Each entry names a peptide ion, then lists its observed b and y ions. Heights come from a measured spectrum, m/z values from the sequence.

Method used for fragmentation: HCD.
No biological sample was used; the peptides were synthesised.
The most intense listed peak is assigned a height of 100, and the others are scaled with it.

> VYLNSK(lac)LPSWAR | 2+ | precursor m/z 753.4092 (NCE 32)
(175.119; 40) <y1>
(246.156; 7) <y2>
(263.139; 67) <b2>
(376.223; 8) <b3>
(432.235; 2) <y3>
(490.266; 2) <b4>
(508.780; 1) <y8(2+)>
(519.267; 3) <y4>
(577.298; 2) <b5>
(616.320; 100) <y5>
(622.343; 2) <y10(2+)>
(666.353; 1) <b11(2+)>
(729.404; 34) <y6>
(777.414; 1) <b6>
(890.498; 1) <b7>
(929.520; 12) <y7>
(1016.552; 24) <y8>
(1130.595; 46) <y9>
(1243.679; 14) <y10>
(1260.662; 1) <b10>
(1406.743; 1) <y11>

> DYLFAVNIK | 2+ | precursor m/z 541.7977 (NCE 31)
(147.113; 15) <y1>
(237.158; 1) <y4(2+)>
(260.197; 13) <y2>
(279.098; 100) <b2>
(374.240; 34) <y3>
(392.182; 17) <b3>
(402.753; 1) <y7(2+)>
(473.308; 21) <y4>
(539.250; 2) <b4>
(544.345; 59) <y5>
(610.287; 1) <b5>
(691.414; 92) <y6>
(709.356; 1) <b6>
(804.498; 50) <y7>
(823.398; 2) <b7>
(936.483; 1) <b8>
(967.561; 1) <y8>

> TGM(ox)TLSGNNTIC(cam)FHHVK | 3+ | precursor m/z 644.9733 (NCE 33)
(147.113; 68) <y1>
(159.076; 55) <b2>
(246.181; 43) <y2>
(306.112; 60) <b3>
(383.240; 100) <y3>
(407.159; 28) <b4>
(520.299; 50) <y4>
(667.367; 65) <y5>

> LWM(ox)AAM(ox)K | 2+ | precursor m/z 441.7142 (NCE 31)
(147.113; 38) <y1>
(218.615; 1) <y4(2+)>
(292.133; 1) <y5(2+)>
(294.148; 13) <y2>
(300.171; 37) <b2>
(365.185; 14) <y3>
(385.172; 32) <y6(2+)>
(436.222; 40) <y4>
(447.206; 7) <b3>
(583.258; 100) <y5>
(589.280; 2) <b5>
(736.316; 1) <b6>
(769.337; 42) <y6>

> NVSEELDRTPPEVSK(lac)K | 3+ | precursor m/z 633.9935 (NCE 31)
(147.113; 14) <y1>
(214.119; 29) <b2>
(267.168; 1) <y4(2+)>
(301.151; 2) <b3>
(347.229; 10) <y2>
(428.742; 9) <y7(2+)>
(430.193; 2) <b4>
(434.261; 12) <y3>
(533.329; 6) <y4>
(557.317; 1) <y9(2+)>
(559.236; 1) <b5>
(571.278; 5) <b10(2+)>
(614.830; 2) <y10(2+)>
(662.372; 1) <y5>
(671.372; 7) <y11(2+)>
(672.320; 1) <b6>
(735.894; 8) <y12(2+)>
(759.425; 11) <y6>
(777.376; 1) <b14(2+)>
(787.347; 1) <b7>
(800.415; 13) <y13(2+)>
(843.931; 100) <y14(2+)>
(856.477; 11) <y7>
(877.434; 1) <b15(2+)>
(893.465; 9) <y15(2+)>
(943.448; 1) <b8>
(957.525; 2) <y8>
(1044.496; 2) <b9>
(1113.626; 2) <y9>
(1228.653; 1) <y10>
(1341.737; 1) <y11>

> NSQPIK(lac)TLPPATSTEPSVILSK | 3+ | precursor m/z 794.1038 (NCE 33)
(147.113; 100) <y1>
(202.082; 11) <b2>
(234.145; 60) <y2>
(330.141; 27) <b3>
(347.229; 35) <y3>
(460.313; 25) <y4>
(540.278; 18) <b5>
(713.893; 76) <y14(2+)>
(743.466; 92) <y7>
(1017.541; 55) <b19(2+)>
(1060.589; 29) <y10>
(1329.726; 35) <y13>
(1426.779; 35) <y14>

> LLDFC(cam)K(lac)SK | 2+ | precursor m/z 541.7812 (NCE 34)
(147.113; 70) <y1>
(227.175; 100) <b2>
(234.145; 16) <y2>
(342.202; 8) <b3>

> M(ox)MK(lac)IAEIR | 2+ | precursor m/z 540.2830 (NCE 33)
(175.119; 55) <y1>
(279.083; 7) <b2>
(288.203; 53) <y2>
(332.164; 5) <b5(2+)>
(401.245; 6) <y6(2+)>
(417.246; 12) <y3>
(479.199; 31) <b3>
(488.283; 53) <y4>
(601.367; 100) <y5>
(801.483; 77) <y6>
(932.523; 22) <y7>